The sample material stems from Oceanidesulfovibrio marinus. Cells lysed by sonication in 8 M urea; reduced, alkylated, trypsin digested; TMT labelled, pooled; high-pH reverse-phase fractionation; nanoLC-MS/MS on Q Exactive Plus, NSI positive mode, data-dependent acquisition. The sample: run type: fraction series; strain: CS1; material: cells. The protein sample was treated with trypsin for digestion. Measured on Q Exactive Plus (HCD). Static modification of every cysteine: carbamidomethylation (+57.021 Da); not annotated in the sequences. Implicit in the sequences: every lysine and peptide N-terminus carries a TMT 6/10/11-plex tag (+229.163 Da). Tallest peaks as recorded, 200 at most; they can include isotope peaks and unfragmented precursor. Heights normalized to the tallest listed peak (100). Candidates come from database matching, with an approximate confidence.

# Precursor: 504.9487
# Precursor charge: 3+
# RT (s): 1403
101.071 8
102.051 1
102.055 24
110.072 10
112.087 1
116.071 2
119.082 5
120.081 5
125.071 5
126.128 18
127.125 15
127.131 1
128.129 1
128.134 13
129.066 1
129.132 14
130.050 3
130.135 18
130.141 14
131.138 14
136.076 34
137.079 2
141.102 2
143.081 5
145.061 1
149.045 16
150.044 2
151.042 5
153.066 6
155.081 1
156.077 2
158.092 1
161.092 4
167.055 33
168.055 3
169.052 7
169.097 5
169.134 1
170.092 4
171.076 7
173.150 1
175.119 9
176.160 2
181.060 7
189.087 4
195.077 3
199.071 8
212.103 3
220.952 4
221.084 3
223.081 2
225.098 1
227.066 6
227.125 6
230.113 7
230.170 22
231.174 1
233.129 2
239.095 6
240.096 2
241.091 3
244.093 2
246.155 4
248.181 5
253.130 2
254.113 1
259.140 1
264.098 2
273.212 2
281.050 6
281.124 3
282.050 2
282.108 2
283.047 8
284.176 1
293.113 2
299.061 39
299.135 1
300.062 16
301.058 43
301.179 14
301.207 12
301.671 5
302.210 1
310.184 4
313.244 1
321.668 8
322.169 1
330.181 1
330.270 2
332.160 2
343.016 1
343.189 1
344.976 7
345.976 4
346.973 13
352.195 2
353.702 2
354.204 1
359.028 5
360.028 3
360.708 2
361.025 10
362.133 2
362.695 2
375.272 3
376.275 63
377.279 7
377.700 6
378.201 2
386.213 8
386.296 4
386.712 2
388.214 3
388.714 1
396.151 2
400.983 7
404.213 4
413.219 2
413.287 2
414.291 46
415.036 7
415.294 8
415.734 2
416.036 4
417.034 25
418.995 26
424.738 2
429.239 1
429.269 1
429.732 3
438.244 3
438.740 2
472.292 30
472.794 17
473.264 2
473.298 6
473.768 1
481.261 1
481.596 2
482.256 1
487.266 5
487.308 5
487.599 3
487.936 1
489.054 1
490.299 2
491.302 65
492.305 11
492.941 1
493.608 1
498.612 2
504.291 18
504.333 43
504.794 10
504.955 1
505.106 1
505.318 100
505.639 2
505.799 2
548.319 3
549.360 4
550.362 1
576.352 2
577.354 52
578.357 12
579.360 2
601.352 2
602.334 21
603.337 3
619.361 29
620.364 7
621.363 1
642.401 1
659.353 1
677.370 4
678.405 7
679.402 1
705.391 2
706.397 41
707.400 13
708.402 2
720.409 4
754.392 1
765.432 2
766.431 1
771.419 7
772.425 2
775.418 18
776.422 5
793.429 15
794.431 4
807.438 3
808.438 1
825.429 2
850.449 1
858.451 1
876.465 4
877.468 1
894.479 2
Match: ALYESTQDK
Confidence in the match: 99%
PTMs: only the fixed ones | Monoisotopic mass: 1511.8237 Da | Precursor mass error: +0.4 ppm | Share of listed intensity explained: 48% | Bond coverage: 8 of 8 | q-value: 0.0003 | Neutral mass: 1511.824 Da | Termini: one end was not made by the enzyme | Residues the ladder does not order: none
Fragment matches:
- imm Q, 101.071
- imm E, 102.055
- reporter ion, 126.128
- reporter ion, 127.125
- reporter ion, 127.131
- reporter ion, 128.129
- reporter ion, 128.134
- reporter ion, 129.132
- reporter ion, 130.135
- reporter ion, 130.141
- reporter ion, 131.138
- imm Y, 136.076
- imm Y 13C, 137.079
- internal ST-CO, 161.092
- internal ST-H2O, 171.076
- internal ST, 189.087
- internal TQ-H2O, 212.103
- internal TQ, 230.113
- cleaved tag, 230.170
- cleaved tag 13C, 231.174
- internal QD, 244.093
- y2(2+), 246.155
- a1, 273.212
- internal YE, 293.113
- y3-H2O(2+), 301.179
- b1, 301.207
- y3-NH3(2+), 301.671
- b1 13C, 302.210
- y3(2+), 310.184
- y4-NH3(2+), 352.195
- y4(2+), 360.708
- y1, 376.275
- y1 13C, 377.279
- a2, 386.296
- b2, 414.291
- b2 13C, 415.294
- y2, 491.302
- y2 13C, 492.305
- a3, 549.360
- a3 13C, 550.362
- b3, 577.354
- b3 13C, 578.357
- b3 13C2, 579.360
- y3-H2O, 601.352
- y3-NH3, 602.334
- y3-NH3 13C, 603.337
- y3, 619.361
- y3 13C, 620.364
- y3 13C2, 621.363
- a4, 678.405
- a4 13C, 679.402
- b4, 706.397
- b4 13C, 707.400
- b4 13C2, 708.402
- y4, 720.409
- a5, 765.432
- a5 13C, 766.431
- b5-H2O, 775.418
- b5-H2O 13C, 776.422
- b5, 793.429
- b5 13C, 794.431
- y5, 807.438
- y5 13C, 808.438
- b6-H2O, 876.465
- b6-H2O 13C, 877.468
- b6, 894.479